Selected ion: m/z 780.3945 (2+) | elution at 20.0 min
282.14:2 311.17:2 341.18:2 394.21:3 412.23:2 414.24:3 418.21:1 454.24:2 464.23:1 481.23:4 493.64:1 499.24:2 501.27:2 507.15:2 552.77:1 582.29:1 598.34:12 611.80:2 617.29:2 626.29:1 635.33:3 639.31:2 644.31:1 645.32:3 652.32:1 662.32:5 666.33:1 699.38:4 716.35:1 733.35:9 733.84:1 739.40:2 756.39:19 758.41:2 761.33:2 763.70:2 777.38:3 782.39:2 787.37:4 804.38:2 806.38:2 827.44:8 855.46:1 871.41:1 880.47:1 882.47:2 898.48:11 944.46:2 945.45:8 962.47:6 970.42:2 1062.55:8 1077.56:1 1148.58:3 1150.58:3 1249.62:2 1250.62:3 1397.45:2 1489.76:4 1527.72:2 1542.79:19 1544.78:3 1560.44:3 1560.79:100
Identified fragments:
| m/z | ion |
|---|---|
| 414.24 | y4 |
| 501.27 | y5 +S |
| 598.34 | y6 +P |
| 699.38 | y7 +T |
| 756.39 | y8 +G |
| 827.44 | y9 +A |
| 898.48 | y10 +A |
| 1148.58 | y12 +SY |
| 1249.62 | y13 +T |
| 311.17 | b4 |
| 412.23 | b5 +T |
| 499.24 | b6 +S |
| 662.32 | b7 +Y |
| 733.35 | b8 +A |
| 804.38 | b9 +A |
| 962.47 | b11 +GT |
| 880.47 | y10-18 |
| 652.32 | y14-17^2+ |
| 394.21 | b5-18 |
| 481.23 | b6-18 |
| 644.31 | b7-18 |
| 944.46 | b11-18 |
| 341.18 | internal PAAT |
| 1250.62 | y13 13C |
Best hit: APAATSYAAGTPSPAAR
Estimated probability: 99%
Theoretical neutral mass: 1558.7740 Da
Mass error: +0.3 ppm
Protein: Dihydrolipoyllysine-residue succinyltransferase component of 2-oxoglutarate dehydrogenase complex (Fjoh_1255, A5FKI1)
Position in protein: 117-133
Organism: Flavobacterium johnsoniae

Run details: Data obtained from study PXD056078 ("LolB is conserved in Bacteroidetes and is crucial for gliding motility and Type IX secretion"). Taxon: Flavobacterium johnsoniae. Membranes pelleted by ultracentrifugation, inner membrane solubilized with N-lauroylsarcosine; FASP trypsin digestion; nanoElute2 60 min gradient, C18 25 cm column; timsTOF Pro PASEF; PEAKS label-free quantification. Proteolysis was carried out with trypsin. What were the spectra measured on? timsTOF Pro.